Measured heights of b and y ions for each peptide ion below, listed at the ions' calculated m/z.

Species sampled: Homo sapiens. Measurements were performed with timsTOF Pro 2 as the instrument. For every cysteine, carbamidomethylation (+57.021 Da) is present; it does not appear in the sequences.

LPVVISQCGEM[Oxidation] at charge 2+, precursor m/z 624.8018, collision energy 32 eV
m=211.144 i=851 [b2]
m=295.096 i=434 [y2]
m=310.213 i=87 [b3]
m=352.117 i=452 [y3]
m=409.281 i=999 [b4]
m=512.148 i=382 [y4]
m=522.365 i=182 [b5]
m=609.397 i=209 [b6]
m=640.207 i=391 [y5]
m=727.239 i=235 [y6]
m=737.456 i=478 [b7]
m=840.323 i=365 [y7]
m=897.486 i=87 [b8]
m=939.391 i=182 [y8]
m=954.508 i=556 [b9]
m=1083.550 i=191 [b10]

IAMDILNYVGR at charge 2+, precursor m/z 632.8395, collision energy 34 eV
m=331.209 i=336 [y3]
m=431.196 i=554 [b4]
m=494.272 i=949 [y4]
m=544.280 i=688 [b5]
m=608.315 i=999 [y5]
m=657.364 i=193 [b6]
m=721.399 i=537 [y6]
m=834.483 i=495 [y7]
m=949.510 i=336 [y8]
m=1080.551 i=369 [y9]
m=1151.588 i=84 [y10]

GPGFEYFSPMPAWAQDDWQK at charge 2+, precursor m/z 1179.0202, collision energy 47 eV
m=461.251 i=768 [y3]
m=488.214 i=999 [b5]
m=576.278 i=519 [y4]
m=651.277 i=999 [b6]
m=691.305 i=192 [y5]
m=798.346 i=192 [b7]
m=885.378 i=653 [b8]
m=890.400 i=653 [y7]
m=1559.695 i=192 [y13]

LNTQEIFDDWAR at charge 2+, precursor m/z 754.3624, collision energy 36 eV
m=228.134 i=481 [b2]
m=246.156 i=180 [y2]
m=329.182 i=539 [b3]
m=432.235 i=406 [y3]
m=457.241 i=227 [b4]
m=547.262 i=694 [y4]
m=586.283 i=850 [b5]
m=662.289 i=996 [y5]
m=699.367 i=220 [b6]
m=809.358 i=999 [y6]
m=846.436 i=183 [b7]
m=922.442 i=417 [y7]
m=961.463 i=41 [b8]
m=1051.484 i=410 [y8]
m=1076.490 i=152 [b9]
m=1179.543 i=71 [y9]
m=1280.591 i=132 [y10]
m=1394.634 i=37 [y11]

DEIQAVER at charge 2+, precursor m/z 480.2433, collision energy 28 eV
m=245.077 i=226 [b2]
m=304.162 i=142 [y2]
m=358.161 i=145 [b3]
m=403.230 i=453 [y3]
m=474.267 i=776 [y4]
m=486.219 i=121 [b4]
m=602.326 i=999 [y5]
m=715.410 i=760 [y6]
m=844.452 i=81 [y7]

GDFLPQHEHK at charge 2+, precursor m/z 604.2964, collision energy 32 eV
m=284.172 i=307 [y2]
m=320.124 i=544 [b3]
m=413.214 i=59 [y3]
m=433.208 i=160 [b4]
m=550.273 i=438 [y4]
m=658.320 i=118 [b6]
m=678.332 i=266 [y5]
m=775.385 i=999 [y6]
m=795.378 i=59 [b7]
m=888.469 i=65 [y7]
m=924.421 i=160 [b8]
m=1035.537 i=77 [y8]

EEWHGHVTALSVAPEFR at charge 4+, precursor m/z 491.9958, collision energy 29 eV
m=259.092 i=92 [b2]
m=274.645 i=251 [y4^2]
m=322.187 i=577 [y2]
m=438.193 i=263 [b7^2]
m=445.172 i=88 [b3]
m=451.230 i=561 [y3]
m=459.756 i=275 [y8^2]
m=488.717 i=191 [b8^2]
m=524.236 i=402 [b9^2]
m=548.283 i=999 [y4]
m=580.778 i=231 [b10^2]
m=582.231 i=147 [b4]
m=619.320 i=227 [y5]
m=624.294 i=235 [b11^2]
m=639.252 i=171 [b5]
m=718.388 i=123 [y6]
m=776.311 i=215 [b6]
m=875.379 i=44 [b7]
m=976.427 i=191 [b8]
m=1047.464 i=203 [b9]

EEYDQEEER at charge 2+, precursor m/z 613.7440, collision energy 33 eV
m=259.092 i=289 [b2]
m=304.162 i=268 [y2]
m=433.204 i=322 [y3]
m=537.183 i=235 [b4]
m=562.247 i=360 [y4]
m=690.305 i=999 [y5]
m=805.332 i=453 [y6]
m=923.326 i=115 [b7]
m=968.396 i=213 [y7]
m=1097.438 i=224 [y8]